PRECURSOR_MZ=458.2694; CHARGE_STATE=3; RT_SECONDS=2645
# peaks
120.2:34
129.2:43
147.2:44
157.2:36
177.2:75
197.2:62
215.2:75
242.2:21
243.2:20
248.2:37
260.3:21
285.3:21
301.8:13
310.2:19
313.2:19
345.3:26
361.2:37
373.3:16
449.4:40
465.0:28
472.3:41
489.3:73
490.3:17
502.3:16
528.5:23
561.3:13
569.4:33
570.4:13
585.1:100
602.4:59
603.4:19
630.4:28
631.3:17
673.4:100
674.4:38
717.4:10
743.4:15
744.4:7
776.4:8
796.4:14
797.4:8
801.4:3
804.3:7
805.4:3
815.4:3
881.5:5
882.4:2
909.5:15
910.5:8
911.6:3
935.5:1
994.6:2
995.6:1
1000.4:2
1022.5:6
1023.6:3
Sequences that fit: {"GFIRDQSPVILK": "99%"}
Modified residues: none | Molecular formula: C63H105N17O17 | Backbone bonds with an ion: 8 of 11 | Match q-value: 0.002 | From protein: Erythrocyte membrane protein band 4.1 like 1 (Epb41l1, E9PV14) | Residues: 1004-1015 | Protein's organism: Mus musculus | Observed mass: 1371.786 Da | Stretches of unproven order: G1-F2, R4-Q6
Fragment ions: 120.2 [imm(F)], 129.2 [y1-H2O], 147.2 [y1], 177.2 [a2], 242.2 [y2-H2O], 260.3 [y2], 285.3 [y5^2], 373.3 [y3], 472.3 [y4], 528.5 [y9^2], 561.3 [a5], 569.4 [y5], 570.4 [y5+i], 585.1 [y10^2], 717.4 [b6], 804.3 [b7], 805.4 [b7+i], 881.5 [y8-H2O], 882.4 [y8-H2O+i]

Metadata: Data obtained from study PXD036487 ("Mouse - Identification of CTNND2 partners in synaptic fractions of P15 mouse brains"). Species of origin: Mus musculus. The study seeks binding partners of the synaptic protein CTNND2 (delta-catenin) in developing synapses. Synaptic membrane fractions from postnatal day 15 mouse brains were immunoprecipitated with an anti-CTNND2 antibody or control rabbit IgG, and the bound proteins were identified by LC-MS/MS. The sample: strain: Swiss; material: brain synaptic membrane fraction; time: postnatal day 15. The enzyme used for digestion was trypsin. These are HCD spectra acquired on Orbitrap Fusion. Fragment masses are of low resolution, good to about 0.5 m/z.